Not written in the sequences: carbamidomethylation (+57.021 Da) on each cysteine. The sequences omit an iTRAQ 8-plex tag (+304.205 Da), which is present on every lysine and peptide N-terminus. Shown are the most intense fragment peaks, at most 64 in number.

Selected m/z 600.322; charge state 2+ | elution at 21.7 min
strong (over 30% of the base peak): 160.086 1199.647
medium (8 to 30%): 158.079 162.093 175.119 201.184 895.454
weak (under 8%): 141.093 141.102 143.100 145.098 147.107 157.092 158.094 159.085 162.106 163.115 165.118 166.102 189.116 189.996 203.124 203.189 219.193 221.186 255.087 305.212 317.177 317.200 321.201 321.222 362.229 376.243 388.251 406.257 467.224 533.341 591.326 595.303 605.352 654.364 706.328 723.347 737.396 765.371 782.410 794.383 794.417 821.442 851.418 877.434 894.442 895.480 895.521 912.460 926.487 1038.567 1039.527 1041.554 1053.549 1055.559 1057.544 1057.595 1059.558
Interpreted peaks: y1-NH3 (158.094), y1 (175.119), intact tag (305.212), b1 (406.257), p-H2O 2+ (591.326), y4 (595.303), b3 (605.352), y5-NH3 (706.328), y5 (723.347), b4 (765.371), y6 (794.383), b5-H2O (894.442), b5 (912.460), p (1199.647)
ID: TAQCFLR 90%
Modified residues: only the fixed ones; Intensity explained: 21%; Bond coverage: 6 of 6; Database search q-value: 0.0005; Measured neutral mass: 1198.629 Da; Residues the ladder does not order: none

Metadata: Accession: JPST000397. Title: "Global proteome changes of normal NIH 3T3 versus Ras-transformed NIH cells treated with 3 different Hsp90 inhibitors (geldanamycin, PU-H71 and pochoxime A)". The sample derives from Mus musculus. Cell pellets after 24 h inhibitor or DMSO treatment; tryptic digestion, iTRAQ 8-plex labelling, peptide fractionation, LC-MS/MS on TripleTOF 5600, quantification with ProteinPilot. Experimental condition: material: cultured fibroblast cells; time: 24 h treatment; medium: DMEM with 10% fetal bovine serum; mixed in run: normal NIH-3T3 and Ras-transformed NIH-3T3 cells treated with vehicle (DMSO), geldanamycin, PU-H71 or pochoxime A. The digest was prepared with trypsin. Instrument used: TripleTOF 5600.